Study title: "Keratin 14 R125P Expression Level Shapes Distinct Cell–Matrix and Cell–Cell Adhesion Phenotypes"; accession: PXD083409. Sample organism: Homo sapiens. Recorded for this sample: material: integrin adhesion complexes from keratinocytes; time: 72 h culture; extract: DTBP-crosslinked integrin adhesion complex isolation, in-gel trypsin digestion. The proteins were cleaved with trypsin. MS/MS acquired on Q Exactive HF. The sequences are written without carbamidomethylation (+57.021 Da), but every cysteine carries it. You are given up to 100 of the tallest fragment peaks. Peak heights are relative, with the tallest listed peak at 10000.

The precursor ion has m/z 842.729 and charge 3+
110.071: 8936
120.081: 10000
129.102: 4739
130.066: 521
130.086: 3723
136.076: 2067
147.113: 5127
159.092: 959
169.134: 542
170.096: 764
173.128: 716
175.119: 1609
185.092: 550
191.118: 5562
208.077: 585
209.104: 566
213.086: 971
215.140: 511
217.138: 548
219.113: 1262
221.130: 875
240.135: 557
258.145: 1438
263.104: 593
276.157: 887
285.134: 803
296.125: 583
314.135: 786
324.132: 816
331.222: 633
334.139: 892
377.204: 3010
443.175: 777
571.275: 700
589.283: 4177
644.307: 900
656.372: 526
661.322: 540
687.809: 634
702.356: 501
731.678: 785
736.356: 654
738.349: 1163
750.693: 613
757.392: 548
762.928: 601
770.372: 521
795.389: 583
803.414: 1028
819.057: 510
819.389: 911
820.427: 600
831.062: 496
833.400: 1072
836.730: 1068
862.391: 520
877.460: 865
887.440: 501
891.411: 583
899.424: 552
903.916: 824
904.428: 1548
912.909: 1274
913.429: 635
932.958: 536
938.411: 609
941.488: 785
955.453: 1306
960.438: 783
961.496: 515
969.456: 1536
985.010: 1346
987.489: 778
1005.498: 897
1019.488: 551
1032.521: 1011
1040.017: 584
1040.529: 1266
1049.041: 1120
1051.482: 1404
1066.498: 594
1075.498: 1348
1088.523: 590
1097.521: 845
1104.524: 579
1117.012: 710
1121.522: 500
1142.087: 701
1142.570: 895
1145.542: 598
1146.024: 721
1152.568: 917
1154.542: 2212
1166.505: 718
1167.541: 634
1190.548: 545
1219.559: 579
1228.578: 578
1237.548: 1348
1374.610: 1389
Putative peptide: no peptide assigned